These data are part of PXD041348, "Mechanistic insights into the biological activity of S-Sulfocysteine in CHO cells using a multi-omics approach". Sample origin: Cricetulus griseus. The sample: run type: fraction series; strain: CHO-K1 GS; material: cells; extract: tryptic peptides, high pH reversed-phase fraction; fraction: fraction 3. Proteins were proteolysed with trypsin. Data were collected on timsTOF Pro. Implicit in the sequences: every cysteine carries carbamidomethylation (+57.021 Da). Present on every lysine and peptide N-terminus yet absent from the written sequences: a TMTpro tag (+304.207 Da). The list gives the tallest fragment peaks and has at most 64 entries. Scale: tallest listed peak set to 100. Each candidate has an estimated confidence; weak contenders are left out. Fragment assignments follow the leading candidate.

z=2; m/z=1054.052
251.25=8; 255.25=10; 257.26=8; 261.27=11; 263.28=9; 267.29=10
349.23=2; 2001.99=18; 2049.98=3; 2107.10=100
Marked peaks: 2107.10 (p)
Possible sequences: {"SAAAVDAGMAMAGQSPVLR": "low"}